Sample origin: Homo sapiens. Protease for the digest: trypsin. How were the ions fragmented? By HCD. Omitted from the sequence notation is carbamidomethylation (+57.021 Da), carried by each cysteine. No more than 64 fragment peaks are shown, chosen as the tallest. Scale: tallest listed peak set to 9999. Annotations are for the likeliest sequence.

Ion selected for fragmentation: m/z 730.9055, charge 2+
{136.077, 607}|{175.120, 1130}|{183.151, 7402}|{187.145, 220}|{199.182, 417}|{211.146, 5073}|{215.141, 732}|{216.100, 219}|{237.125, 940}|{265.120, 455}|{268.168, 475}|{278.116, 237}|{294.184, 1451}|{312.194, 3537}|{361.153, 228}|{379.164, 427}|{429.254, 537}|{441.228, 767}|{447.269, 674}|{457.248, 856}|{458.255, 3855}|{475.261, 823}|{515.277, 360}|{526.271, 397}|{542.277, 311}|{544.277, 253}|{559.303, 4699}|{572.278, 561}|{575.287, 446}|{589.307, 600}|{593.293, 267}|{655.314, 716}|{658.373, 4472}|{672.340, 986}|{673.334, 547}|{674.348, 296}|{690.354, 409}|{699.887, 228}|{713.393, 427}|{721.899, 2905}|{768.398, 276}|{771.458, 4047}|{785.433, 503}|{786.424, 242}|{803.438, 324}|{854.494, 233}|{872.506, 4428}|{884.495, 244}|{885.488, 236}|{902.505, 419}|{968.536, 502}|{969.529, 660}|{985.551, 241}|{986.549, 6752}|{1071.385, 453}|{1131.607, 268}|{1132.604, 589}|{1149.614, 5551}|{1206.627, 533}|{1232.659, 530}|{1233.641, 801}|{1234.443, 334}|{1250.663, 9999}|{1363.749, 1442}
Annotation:
  136.077 imm(Y)
  175.120 y1
  183.151 a2
  187.145 int LT-CO
  211.146 b2
  215.141 int LT
  216.100 int NT
  237.125 int TY-CO
  265.120 int TY
  278.116 int YN
  294.184 b3-H2O
  312.194 b3
  361.153 int TYN-H2O
  379.164 int TYN
  441.228 y3-NH3
  457.248 b4-H2O
  458.255 y3
  475.261 b4
  542.277 y4-NH3
  559.303 y4
  572.278 b5-NH3
  589.307 b5
  658.373 y5
  672.340 b6-H2O
  690.354 b6
  721.899 parent-H2O++
  771.458 y6
  785.433 b7-H2O
  803.438 b7
  854.494 y7-H2O
  872.506 y7
  884.495 b8-H2O
  902.505 b8
  968.536 y8-H2O
  969.529 y8-NH3
  985.551 b9-H2O
  986.549 y8
  1131.607 y9-H2O
  1149.614 y9
  1232.659 y10-H2O
  1233.641 y10-NH3
  1250.663 y10
  1363.749 y11
Top hit: PLTYNTLVTPWR
Assignment confidence: 99%
Other possibilities: -
Molecular formula: C69H105N17O18
Theoretical neutral mass: 1459.7823 Da
Backbone bonds with an ion: 10 of 11
From protein: Probable G-protein coupled receptor 21 (GPR21, Q99679)
Residues: 134-145
Organism: Homo sapiens
Order not shown by the fragments: P10-W11